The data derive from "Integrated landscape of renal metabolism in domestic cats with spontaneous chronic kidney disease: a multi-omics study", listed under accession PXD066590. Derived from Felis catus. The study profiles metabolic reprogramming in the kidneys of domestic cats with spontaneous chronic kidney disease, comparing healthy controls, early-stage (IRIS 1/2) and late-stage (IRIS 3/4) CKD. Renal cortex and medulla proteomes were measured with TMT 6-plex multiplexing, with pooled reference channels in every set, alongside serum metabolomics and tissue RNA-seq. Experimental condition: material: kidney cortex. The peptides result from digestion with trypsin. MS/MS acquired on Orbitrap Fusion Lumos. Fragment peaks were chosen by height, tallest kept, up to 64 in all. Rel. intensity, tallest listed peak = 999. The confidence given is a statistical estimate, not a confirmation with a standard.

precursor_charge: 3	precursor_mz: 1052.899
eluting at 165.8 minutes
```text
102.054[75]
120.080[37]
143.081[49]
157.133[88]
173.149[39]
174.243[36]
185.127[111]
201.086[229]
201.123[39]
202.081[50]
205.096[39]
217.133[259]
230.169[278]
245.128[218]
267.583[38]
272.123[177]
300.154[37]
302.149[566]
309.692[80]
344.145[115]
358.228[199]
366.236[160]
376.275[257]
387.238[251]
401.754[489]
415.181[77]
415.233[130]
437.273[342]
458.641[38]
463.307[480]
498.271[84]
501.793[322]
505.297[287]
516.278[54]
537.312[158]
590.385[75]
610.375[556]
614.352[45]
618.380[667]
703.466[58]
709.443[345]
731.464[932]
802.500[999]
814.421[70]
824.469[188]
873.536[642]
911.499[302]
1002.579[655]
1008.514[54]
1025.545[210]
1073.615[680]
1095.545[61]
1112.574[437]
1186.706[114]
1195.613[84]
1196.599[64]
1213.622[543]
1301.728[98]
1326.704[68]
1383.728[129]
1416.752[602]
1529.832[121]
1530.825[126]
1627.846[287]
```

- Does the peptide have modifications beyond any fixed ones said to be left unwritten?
  Yes; a TMT 6/10/11-plex tag on the N-terminus and a TMT 6/10/11-plex tag on K25.

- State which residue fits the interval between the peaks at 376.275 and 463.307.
  Gap: 87.032 | Match: serine (S) | Residue mass: 87.032

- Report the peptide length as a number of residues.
  It has 25 residues.

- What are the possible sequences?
  (+229.16)-QFLLAAEAIDDIPFGITSNSDVFSK(+229.16)
Reliability: very strong

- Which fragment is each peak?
  802.500,b_5
731.464,b_4
1073.615,b_8
618.380,b_3
1002.579,b_7
873.536,b_6
1416.752,b_11
302.149,internal PFG
610.375,y_3
1213.622,y_9
463.307,y_2
1112.574,y_8
709.443,y_4
911.499,y_6
1627.846,y_13
505.297,b_2
230.169,intact tag
217.133,internal PF-CO
376.275,y_1
201.086,internal AE
245.128,internal PF
1025.545,y_7
358.228,b_1
824.469,y_5
272.123,internal AAE
415.233,internal IPFG
1383.728,y_11
1530.825,b_12 13C
1529.832,b_12
344.145,internal IDD
1186.706,b_9
185.127,internal LA
1301.728,b_10
157.133,internal LA-CO
1195.613,y_9-H2O
415.181,internal AIDD
590.385,a_3
102.054,immonium E
814.421,y_13^2
1326.704,y_10
1196.599,y_9-NH3
1095.545,y_8-NH3
703.466,a_4
516.278,internal PFGIT
1008.514,y_7-NH3
202.081,internal SN
143.081,internal AA
205.096,internal FG
120.080,immonium F
300.154,internal AID

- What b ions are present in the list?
  b1, b2, b3, b4, b5, b6, b7, b8, b9, b10, b11 and b12.